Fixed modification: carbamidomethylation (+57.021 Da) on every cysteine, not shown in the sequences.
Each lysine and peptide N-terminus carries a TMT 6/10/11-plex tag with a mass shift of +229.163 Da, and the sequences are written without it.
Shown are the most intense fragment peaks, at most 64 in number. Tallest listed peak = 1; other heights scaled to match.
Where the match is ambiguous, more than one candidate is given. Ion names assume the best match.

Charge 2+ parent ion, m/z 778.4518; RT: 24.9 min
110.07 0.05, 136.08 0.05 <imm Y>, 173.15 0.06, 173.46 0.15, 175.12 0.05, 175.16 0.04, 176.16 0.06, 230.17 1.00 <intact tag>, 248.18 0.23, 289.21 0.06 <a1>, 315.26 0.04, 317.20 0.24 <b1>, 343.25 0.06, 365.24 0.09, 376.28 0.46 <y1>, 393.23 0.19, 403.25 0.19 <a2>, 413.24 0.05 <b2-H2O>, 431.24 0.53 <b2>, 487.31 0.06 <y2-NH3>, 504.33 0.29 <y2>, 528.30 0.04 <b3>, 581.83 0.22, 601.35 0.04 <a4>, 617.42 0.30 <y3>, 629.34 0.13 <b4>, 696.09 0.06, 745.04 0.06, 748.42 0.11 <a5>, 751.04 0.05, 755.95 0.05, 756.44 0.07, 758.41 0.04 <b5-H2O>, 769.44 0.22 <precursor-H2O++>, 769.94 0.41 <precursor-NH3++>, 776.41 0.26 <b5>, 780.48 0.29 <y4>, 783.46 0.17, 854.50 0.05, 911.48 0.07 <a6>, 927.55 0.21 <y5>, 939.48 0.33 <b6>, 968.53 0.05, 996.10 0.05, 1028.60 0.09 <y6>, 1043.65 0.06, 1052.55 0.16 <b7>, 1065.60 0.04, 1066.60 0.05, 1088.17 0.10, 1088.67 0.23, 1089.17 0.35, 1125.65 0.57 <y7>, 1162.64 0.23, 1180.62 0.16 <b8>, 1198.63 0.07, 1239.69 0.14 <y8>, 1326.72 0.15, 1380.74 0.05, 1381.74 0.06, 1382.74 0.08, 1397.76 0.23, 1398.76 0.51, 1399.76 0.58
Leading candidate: SNPTFYLQK [99%]
Mods: only the fixed ones; Molecular formula: C67[13C]8H116N14[15N]2O19; Precursor mass error: +5.1 ppm; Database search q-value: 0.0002; Source protein: Acyl-CoA dehydrogenase family member 11 (ACAD11, Q709F0); Location: 54-62; Protein's organism: Homo sapiens

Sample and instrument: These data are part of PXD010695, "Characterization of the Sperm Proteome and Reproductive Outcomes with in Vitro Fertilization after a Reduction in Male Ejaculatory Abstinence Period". Source organism: Homo sapiens. Recorded for this sample: material: sperm from semen; clinical group: normal. The digest was prepared with trypsin. Fragmentation was carried out by HCD, with Orbitrap Fusion as the instrument.